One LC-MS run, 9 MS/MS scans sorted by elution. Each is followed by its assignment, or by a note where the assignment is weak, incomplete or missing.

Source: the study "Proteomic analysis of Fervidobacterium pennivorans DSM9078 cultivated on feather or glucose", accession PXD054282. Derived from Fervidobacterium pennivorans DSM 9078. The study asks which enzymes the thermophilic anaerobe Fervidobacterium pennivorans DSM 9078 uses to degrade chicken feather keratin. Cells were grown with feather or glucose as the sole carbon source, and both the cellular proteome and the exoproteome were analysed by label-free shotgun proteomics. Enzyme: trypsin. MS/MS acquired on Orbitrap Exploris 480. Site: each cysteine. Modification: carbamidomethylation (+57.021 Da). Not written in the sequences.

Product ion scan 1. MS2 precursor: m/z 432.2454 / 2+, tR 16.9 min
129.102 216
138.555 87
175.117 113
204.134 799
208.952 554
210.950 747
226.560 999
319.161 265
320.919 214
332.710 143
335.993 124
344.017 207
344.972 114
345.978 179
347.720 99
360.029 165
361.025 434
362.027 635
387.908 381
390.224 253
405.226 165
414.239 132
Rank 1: no peptide assigned

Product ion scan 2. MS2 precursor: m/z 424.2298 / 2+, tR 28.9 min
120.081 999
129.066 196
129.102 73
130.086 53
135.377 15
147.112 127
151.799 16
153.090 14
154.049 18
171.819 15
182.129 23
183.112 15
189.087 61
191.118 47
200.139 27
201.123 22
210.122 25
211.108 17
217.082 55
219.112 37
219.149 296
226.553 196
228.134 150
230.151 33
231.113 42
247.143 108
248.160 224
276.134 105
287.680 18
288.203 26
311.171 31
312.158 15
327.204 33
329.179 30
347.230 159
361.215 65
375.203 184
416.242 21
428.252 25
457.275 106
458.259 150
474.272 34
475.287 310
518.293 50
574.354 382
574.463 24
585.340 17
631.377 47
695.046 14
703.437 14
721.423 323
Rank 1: TDLKENK (0.50)
Ions assigned:
- y1-H2O, 129.102
- y1-NH3, 130.086
- y1, 147.112
- a2, 189.087
- b2, 217.082
- b3-H2O, 312.158
- b4, 458.259
- y4, 518.293
- y5, 631.377

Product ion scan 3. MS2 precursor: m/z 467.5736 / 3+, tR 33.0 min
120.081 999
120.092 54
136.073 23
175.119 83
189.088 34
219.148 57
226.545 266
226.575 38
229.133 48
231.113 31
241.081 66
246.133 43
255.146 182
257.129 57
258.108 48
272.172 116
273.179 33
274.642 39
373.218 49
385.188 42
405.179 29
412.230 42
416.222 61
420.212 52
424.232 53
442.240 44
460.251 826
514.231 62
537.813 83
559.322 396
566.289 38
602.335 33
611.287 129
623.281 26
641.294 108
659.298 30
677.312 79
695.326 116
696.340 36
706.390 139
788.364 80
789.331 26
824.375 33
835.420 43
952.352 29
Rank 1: no confident match

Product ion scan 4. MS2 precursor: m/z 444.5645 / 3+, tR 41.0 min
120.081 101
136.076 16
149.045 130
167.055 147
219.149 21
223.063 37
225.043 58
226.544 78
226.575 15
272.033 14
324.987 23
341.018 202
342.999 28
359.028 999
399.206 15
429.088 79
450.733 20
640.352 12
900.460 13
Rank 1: KVADMFGEHLGK (0.50)
Ions assigned:
- imm F, 120.081
- y6, 640.352

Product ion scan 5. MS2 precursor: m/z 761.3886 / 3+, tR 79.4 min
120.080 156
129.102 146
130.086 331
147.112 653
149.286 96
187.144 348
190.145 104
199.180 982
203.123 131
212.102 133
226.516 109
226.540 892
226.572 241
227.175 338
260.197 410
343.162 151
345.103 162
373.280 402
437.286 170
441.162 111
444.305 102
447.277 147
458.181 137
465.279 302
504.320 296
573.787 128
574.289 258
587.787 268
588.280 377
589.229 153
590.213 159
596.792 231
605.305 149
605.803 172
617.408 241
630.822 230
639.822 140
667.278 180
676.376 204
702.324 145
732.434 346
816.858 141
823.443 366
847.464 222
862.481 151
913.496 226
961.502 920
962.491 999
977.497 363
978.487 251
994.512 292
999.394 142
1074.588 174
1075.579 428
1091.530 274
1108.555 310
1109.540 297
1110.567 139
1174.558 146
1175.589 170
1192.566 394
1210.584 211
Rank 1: unknown

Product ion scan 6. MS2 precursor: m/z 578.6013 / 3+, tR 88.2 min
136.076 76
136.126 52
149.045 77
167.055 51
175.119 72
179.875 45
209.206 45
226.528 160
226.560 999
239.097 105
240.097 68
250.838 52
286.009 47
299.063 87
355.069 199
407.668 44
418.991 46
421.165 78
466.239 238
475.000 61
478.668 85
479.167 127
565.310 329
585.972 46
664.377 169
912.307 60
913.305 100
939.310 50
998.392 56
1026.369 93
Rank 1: no peptide assigned

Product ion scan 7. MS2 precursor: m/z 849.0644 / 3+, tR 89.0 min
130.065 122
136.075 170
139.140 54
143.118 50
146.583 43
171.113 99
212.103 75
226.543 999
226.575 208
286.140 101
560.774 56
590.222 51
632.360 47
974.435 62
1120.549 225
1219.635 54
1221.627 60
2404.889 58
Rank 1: unknown

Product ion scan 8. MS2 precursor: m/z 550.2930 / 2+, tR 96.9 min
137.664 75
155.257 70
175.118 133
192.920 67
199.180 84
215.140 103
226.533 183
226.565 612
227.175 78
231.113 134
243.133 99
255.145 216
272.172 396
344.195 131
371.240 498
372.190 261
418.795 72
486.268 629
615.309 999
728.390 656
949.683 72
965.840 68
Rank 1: YTTTVYVPR (0.55)
Ions assigned:
- y1, 175.118
- y2-NH3, 255.145
- y2, 272.172
- y3, 371.240

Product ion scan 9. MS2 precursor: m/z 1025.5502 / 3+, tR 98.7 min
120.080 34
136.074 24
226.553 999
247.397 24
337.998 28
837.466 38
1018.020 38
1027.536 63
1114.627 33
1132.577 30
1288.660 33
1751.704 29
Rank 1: AALGAIQNRLEHTIANLGVAAENLTAAESR (0.60)
Ions assigned:
- b16^2, 837.466
- y11, 1132.577
- y13, 1288.660